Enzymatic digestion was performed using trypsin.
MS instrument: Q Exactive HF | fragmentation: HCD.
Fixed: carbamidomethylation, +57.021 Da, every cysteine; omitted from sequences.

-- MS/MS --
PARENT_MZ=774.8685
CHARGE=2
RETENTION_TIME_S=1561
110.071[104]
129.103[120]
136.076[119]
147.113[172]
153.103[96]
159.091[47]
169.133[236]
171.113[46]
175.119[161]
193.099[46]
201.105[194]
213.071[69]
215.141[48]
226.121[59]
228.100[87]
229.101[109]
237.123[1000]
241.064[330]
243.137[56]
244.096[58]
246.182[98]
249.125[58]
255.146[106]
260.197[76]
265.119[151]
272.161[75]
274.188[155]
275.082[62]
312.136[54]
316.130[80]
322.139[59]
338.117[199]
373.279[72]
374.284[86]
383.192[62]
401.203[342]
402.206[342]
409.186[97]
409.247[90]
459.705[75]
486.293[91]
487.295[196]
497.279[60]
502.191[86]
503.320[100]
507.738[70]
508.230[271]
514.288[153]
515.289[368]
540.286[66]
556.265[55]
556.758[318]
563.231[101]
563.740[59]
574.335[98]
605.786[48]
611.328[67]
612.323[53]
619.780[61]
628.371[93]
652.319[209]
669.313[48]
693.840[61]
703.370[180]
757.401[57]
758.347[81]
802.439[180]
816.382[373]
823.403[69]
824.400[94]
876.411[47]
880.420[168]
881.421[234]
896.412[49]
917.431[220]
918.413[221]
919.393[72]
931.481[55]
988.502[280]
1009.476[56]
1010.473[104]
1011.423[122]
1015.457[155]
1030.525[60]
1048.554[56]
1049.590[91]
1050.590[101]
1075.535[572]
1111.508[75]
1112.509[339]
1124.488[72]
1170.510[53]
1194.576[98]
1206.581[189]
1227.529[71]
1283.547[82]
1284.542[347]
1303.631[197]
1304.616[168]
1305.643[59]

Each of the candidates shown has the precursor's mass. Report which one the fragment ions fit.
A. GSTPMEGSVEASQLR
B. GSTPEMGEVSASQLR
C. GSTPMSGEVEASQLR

C - GSTPMSGEVEASQLR.

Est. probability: 99%
Peak labels: 1075.535 -> y10 | 988.502 -> y9 | 652.319 -> y12(2+) | 1303.631 -> y12 | 1206.581 -> y11 | 802.439 -> y7 | 703.370 -> y6 | 175.119 -> y1 | 574.335 -> y5 | 228.100 -> b3-18 | 693.840 -> y13-18(2+) | 931.481 -> y8
Another precursor seems to contribute: TYGGCEGPDAMYVK (2+), giving 147.113 -> y1 | 246.182 -> y2 | 265.119 -> b2 | 322.139 -> b3 | 540.286 -> y4 | 823.403 -> y7 | 880.420 -> y8